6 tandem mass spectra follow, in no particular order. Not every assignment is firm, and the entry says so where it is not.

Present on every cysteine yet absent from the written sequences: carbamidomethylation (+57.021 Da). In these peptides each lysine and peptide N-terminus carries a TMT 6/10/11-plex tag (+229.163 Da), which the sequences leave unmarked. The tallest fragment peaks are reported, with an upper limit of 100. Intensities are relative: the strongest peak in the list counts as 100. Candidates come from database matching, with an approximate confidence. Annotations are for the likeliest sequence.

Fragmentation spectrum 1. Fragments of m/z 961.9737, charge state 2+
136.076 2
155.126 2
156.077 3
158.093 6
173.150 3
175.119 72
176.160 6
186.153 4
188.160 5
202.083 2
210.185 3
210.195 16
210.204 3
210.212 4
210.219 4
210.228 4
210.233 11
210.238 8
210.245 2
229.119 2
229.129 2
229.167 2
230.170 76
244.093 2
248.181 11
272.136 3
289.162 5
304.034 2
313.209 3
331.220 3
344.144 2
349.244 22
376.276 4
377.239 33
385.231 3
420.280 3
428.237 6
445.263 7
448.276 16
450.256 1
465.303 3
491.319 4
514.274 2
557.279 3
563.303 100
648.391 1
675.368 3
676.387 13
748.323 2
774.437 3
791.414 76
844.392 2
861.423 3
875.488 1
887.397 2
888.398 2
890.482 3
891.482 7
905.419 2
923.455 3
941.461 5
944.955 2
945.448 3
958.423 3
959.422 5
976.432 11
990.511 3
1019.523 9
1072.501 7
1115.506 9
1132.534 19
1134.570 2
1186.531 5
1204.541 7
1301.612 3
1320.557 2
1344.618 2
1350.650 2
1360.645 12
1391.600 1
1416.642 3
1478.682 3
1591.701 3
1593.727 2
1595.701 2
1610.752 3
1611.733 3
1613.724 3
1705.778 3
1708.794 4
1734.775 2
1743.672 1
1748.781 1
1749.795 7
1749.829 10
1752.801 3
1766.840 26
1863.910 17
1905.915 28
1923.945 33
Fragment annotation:
y1	175.119
y2	331.220
y3	445.263
y9	1132.534
y11	1360.645
b1	377.239
b2	448.276
b3	563.303
b4	676.387
b5	791.414
b6	890.482
b7	1019.523
b11	1478.682
y1-NH3	158.093
y2-H2O	313.209
y3-NH3	428.237
y4-NH3	557.279
y7-NH3	887.397
y9-NH3	1115.506
a1	349.244
a2	420.280
a4	648.391
internal NS	202.083
internal DI	229.119
internal EN	244.093
internal DID	344.144
tag ion	230.170
Match: FADIDVENSEENRR
How sure: 99%

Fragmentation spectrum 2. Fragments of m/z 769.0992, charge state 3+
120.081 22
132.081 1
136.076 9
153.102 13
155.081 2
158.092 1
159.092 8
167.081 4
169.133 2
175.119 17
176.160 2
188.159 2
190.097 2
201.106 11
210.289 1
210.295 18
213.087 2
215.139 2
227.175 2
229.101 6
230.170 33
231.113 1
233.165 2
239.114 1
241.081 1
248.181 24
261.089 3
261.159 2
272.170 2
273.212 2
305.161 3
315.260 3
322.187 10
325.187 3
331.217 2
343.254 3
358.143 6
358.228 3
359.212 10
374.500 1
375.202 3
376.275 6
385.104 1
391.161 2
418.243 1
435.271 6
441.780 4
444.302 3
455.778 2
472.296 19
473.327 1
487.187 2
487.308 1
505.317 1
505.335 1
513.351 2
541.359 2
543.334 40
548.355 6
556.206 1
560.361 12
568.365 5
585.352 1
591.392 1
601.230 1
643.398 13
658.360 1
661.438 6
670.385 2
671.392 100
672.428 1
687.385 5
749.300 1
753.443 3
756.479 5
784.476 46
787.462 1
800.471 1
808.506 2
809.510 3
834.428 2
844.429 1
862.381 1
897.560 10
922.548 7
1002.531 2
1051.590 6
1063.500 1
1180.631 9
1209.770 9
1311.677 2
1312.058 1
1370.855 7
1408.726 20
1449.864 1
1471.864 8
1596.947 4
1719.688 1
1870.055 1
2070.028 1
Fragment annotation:
y1	175.119
y2	322.187
y3	435.271
y4	548.355
y5	661.438
y6	808.506
y7	922.548
y8	1051.590
y9	1180.631
y10	1311.677
y11	1408.726
b1	359.212
b2	472.296
b3	543.334
b4	671.392
b5	784.476
b6	897.560
y1-NH3	158.092
y2-NH3	305.161
y3-NH3	418.243
a2	444.302
a4	643.398
a5	756.479
internal PM-CO	201.106
internal LL	227.175
internal PM	229.101
internal FL-CO	233.165
internal ME	261.089
internal FL	261.159
internal PME	358.143
internal NFL	375.202
internal ENF	391.161
internal PMEE	487.187
internal PMEEN	601.230
Imm-F	120.081
tag ion	230.170
Match: ELAQLLPMEENFLLLFR
How sure: 99%

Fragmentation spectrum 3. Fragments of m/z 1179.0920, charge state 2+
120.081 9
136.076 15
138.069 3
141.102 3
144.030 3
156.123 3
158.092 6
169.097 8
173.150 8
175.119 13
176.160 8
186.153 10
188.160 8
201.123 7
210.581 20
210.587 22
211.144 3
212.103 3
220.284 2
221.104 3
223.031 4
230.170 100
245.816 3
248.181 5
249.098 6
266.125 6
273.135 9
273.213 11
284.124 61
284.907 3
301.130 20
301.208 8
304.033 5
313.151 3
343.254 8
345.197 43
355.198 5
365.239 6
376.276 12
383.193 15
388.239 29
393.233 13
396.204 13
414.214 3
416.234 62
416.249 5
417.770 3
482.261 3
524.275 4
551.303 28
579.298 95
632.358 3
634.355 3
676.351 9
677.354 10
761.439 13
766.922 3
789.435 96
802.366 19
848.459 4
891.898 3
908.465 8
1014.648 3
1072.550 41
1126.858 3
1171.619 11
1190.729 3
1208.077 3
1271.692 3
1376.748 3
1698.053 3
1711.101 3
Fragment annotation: no assignments
Match: unassigned

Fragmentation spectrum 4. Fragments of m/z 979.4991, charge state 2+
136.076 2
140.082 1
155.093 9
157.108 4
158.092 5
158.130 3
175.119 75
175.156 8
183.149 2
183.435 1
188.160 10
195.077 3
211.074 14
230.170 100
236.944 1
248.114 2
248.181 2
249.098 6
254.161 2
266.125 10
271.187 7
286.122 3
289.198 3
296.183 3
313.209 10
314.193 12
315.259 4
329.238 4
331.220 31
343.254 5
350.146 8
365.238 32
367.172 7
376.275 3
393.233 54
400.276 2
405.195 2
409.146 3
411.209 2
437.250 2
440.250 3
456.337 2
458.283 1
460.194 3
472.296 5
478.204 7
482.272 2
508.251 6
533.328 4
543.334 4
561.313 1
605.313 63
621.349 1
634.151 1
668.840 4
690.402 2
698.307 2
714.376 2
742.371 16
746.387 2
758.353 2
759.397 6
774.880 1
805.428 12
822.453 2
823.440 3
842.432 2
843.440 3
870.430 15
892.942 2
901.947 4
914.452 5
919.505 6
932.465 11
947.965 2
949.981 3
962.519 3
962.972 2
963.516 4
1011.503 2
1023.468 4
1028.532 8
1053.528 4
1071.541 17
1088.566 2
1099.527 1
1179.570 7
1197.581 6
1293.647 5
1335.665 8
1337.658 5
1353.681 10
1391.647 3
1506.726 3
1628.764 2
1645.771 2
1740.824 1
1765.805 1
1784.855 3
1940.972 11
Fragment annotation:
y1	175.119
y2	331.220
y9	1088.566
y11	1353.681
b1	393.233
b3	605.313
b4	742.371
b5	870.430
y1-H2O	157.108
y1-NH3	158.092
y2-H2O	313.209
y2-NH3	314.193
y7-NH3	843.440
y9-NH3	1071.541
y11-H2O	1335.665
a1	365.238
a4	714.376
a5	842.432
internal HQ	266.125
internal PMG	286.122
internal PDH	350.146
internal PDHQ	478.204
internal PLDR	482.272
Imm-Y	136.076
tag ion	230.170
Match: YPDHQPMGFPLDRR
How sure: 90%

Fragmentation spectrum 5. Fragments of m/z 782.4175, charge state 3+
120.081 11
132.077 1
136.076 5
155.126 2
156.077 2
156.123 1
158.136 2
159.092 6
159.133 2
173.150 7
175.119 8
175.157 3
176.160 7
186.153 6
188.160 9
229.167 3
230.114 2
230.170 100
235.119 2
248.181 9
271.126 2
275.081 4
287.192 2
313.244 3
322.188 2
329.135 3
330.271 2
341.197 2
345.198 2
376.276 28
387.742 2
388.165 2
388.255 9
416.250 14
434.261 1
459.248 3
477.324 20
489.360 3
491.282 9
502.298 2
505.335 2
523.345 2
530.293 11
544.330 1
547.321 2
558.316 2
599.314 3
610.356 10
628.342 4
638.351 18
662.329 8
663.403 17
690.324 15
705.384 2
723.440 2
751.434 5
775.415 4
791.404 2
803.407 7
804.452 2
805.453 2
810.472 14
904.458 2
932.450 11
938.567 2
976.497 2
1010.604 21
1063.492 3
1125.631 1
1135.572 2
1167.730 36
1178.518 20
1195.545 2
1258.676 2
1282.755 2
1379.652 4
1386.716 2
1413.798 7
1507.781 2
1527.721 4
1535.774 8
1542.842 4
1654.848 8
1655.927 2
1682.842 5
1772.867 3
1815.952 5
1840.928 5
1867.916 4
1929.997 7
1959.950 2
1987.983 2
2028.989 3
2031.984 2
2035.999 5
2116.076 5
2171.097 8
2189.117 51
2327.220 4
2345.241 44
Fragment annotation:
y1	376.276
y2	477.324
y3	663.403
y4	810.472
y5	1167.730
y6	1282.755
y7	1413.798
y8	1542.842
y9	1655.927
y10	1815.952
y11	1929.997
b1	416.250
b2	530.293
b3	690.324
b4	803.407
b5	932.450
b6	1063.492
b7	1178.518
b8	1535.774
b9	1682.842
a1	388.255
a2	502.298
a3	662.329
a4	775.415
a5	904.458
a8	1507.781
a9	1654.848
parent	2345.241
internal NCI	388.165
Imm-F	120.081
Imm-W	159.092
tag ion	230.170
Match: WNCIEMDKFWTK
How sure: 99%

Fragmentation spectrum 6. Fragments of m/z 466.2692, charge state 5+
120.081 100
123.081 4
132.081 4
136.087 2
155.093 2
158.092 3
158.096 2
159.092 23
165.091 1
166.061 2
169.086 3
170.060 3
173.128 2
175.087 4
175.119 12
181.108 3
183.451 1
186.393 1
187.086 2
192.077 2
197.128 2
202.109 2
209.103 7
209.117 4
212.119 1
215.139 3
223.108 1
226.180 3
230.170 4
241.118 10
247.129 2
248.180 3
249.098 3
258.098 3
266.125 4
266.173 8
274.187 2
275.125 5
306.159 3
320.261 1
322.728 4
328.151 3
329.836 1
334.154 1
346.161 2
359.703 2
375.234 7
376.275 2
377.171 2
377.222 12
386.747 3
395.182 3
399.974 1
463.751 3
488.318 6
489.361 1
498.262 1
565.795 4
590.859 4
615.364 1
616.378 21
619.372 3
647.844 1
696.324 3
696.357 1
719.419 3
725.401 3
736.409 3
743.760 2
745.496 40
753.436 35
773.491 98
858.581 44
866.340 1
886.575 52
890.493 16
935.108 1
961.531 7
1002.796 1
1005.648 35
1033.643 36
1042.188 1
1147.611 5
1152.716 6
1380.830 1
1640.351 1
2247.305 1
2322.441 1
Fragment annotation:
y1	175.119
y2	274.187
y3	375.234
y4	488.318
y5	616.378
y6	753.436
y6++	377.222
y7	890.493
y8	961.531
y9	1147.611
y10++	647.844
b2++	322.728
b3	773.491
b4	886.575
b5	1033.643
b6++	590.859
b8++	719.419
y1-NH3	158.092
y6-NH3	736.409
y9-NH3++	565.795
a3	745.496
a4	858.581
a5	1005.648
internal AH-CO	181.108
internal LT-H2O	197.128
internal AH	209.103
internal LT	215.139
internal HH-CO	247.129
internal HQ	266.125
internal HH	275.125
internal FW-CO	306.159
internal FW	334.154
internal AHH	346.161
internal WAH	395.182
Imm-F	120.081
Imm-W	159.092
tag ion	230.170
Match: KGELFFWAHHQLTVR
How sure: 99%

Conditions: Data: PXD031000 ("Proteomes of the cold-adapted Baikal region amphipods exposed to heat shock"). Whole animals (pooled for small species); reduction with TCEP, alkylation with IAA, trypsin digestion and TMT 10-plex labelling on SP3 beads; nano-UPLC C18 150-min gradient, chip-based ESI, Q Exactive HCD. The proteins were cleaved with trypsin. Source instrument: Q Exactive. The software merged each recognised isotope cluster into one peak at charge 1.